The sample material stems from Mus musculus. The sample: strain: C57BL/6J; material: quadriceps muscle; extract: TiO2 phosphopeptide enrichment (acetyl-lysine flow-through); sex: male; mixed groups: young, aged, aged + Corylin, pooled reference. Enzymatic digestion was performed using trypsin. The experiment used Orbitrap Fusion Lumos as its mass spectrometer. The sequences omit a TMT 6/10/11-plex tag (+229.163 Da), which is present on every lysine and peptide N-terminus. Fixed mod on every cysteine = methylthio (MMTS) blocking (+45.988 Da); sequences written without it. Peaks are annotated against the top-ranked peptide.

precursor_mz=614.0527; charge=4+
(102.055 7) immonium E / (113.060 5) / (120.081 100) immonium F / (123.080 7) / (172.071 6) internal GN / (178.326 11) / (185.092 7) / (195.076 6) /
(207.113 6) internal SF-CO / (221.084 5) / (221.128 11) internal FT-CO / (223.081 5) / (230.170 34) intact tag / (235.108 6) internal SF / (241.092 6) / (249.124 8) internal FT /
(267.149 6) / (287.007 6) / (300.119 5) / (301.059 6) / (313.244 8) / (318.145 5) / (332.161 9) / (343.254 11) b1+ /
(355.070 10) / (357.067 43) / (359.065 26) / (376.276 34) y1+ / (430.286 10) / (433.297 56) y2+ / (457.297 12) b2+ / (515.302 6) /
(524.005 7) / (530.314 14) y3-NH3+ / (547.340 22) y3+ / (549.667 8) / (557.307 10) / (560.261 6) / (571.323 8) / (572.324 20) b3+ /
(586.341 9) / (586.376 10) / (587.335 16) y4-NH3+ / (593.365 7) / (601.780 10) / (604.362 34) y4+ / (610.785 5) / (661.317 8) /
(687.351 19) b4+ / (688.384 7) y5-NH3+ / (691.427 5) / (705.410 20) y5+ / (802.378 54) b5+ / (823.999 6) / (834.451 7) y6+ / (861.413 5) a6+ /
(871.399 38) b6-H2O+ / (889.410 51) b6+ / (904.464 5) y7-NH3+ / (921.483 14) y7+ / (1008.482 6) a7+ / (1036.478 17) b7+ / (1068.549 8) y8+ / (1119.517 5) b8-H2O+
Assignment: INDDDSFTTFFSETGNGK, 0.99
PTMs: only the fixed ones
Chemical formula: C102[13C]8H163N23[15N]2O38
Precursor mass error: +0.7 ppm
Intensity explained: 69%
Backbone bonds with an ion: 15 of 17
Protein match: Tubulin alpha-8 chain (Tuba8, Q9JJZ2)
Species: Mus musculus